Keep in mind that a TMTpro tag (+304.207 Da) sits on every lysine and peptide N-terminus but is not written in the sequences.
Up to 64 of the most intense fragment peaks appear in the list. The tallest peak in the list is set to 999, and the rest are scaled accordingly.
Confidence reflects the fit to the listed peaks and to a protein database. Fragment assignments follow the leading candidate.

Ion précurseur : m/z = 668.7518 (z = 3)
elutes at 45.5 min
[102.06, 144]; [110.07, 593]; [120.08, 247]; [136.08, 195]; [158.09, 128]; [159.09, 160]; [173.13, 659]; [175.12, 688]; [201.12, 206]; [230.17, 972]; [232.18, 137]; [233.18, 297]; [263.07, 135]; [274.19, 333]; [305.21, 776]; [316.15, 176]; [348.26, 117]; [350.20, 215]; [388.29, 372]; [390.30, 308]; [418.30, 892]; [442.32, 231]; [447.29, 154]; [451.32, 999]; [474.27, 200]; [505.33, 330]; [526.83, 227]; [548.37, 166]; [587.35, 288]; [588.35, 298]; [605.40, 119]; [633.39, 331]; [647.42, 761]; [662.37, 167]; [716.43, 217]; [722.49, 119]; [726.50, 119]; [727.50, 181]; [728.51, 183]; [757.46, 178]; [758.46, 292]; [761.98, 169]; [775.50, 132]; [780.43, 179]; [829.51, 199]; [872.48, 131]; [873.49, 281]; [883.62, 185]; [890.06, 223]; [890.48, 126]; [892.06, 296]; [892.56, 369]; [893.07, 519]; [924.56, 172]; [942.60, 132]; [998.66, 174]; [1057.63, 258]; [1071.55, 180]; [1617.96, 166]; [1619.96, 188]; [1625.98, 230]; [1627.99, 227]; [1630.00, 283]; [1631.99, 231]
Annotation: 451.32 (y1+); 883.62 (y2+); 442.32 (y2++); 998.66 (y3+); 418.30 (b1+); 505.33 (b2+); 633.39 (b3+); 780.43 (b4+); 716.43 (b4-CH4SO+); 829.51 (b5-CH4SO+); 942.60 (b6-CH4SO+); 1057.63 (b7-CH4SO+); 390.30 (a1+); 605.40 (a3+); 647.42 (precursor-CH4SO+++); 305.21 (whole tag)
Peptide matches:
- LSQM[Oxidation]ILDKK (secure, 99%)
Mods: oxidation on M4
Elemental formula: C71[13C]21H161N15[15N]6O24S
Monoisotopic mass: 2003.2271 Da
Mass error: +3.2 ppm
Intensity explained: 33%
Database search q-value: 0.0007

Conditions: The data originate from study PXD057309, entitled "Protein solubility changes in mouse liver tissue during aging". The sample was obtained from Mus musculus. Conditions of this sample: run type: fraction series; material: liver; fraction: 15. The enzyme used for digestion was trypsin. Setup: Orbitrap Exploris 480, HCD.